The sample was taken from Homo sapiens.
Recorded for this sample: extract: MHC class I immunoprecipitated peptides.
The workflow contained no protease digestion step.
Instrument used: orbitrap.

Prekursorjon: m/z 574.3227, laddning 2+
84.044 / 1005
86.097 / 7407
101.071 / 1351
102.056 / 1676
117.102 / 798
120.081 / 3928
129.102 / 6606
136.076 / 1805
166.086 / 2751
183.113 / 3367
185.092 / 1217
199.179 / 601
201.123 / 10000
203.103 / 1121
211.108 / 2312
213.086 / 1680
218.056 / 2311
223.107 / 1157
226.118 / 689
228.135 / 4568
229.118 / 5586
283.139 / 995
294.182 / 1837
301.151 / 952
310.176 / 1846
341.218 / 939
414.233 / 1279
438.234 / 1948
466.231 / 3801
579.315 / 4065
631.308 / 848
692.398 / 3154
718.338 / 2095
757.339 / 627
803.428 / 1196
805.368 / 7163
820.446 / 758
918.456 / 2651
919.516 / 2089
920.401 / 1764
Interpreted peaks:
m/z 166.086: y1
m/z 294.182: y2
m/z 466.231: y4
m/z 579.315: y5
m/z 692.398: y6
m/z 919.516: y8
m/z 229.118: b2
m/z 803.428: y7-17
m/z 211.108: b2-18
m/z 310.176: b3-18
m/z 438.234: b4-18
m/z 102.056: a1
m/z 201.123: a2
m/z 228.135: int. VQ
m/z 301.151: int. GDK
m/z 341.218: int. VQI
m/z 414.233: int. LGDK
m/z 84.044: imm E-18
m/z 86.097: imm L/I
m/z 101.071: imm Q
m/z 120.081: imm F
Top candidate: EVVQILGDKF, probability 99%
Modified residues: none | Molecular formula: C53H86N12O16 | Monoisotopic mass: 1146.6285 Da | Mass error: +2.1 ppm | Share of listed intensity explained: 62% | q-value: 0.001 | From protein: Inosine triphosphate pyrophosphatase (ITPA, Q9BY32) | Residues whose order the peaks leave open: E1-V2, V3-Q4, G7-D8